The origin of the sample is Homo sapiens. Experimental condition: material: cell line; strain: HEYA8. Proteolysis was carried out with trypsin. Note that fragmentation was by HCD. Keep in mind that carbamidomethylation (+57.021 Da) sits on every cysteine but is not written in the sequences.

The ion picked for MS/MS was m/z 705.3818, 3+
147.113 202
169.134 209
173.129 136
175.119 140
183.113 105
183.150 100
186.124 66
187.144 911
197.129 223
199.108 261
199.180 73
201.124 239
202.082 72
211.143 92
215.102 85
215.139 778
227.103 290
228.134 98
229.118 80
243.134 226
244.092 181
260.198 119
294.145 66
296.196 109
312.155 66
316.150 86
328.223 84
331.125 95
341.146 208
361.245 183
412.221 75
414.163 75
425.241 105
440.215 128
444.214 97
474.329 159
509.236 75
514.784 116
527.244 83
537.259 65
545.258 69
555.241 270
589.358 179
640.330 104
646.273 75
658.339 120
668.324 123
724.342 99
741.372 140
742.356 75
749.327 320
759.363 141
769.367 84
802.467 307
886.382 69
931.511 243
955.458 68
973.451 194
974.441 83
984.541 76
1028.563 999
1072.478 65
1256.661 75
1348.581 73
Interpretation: TILSN[+0.9840]QTVDIPENVDITLK, probability 60%; or TILSNQ[+0.9840]TVDIPENVDITLK, probability 35%
Same sequence; the site is what is uncertain.
Species: Homo sapiens; Neutral mass: 2113.124 Da
Ions assigned, taking the likeliest candidate: 147.113 (y1); 173.129 (internal LS-CO); 183.113 (internal LS-H2O); 183.150 (internal IP-CO); 187.144 (a2); 197.129 (b2-H2O); 199.108 (internal PE-CO); 201.124 (internal LS); 211.143 (internal IP); 215.102 (internal VD); 215.139 (b2); 227.103 (internal PE); 229.118 (internal DI); 244.092 (internal N[+0.9840]Q); 260.198 (y2); 316.150 (internal LSN[+0.9840]); 328.223 (b3); 331.125 (internal SN[+0.9840]Q); 341.146 (internal PEN); 361.245 (y3); 425.241 (internal VDIP); 440.215 (internal PENV); 474.329 (y4); 514.784 (y9 2+); 555.241 (internal PENVD); 589.358 (y5); 640.330 (b6-H2O); 658.339 (b6); 668.324 (internal PENVDI); 741.372 (b7-H2O); 742.356 (b7-NH3); 802.467 (y7); 931.511 (y8); 1028.563 (y9)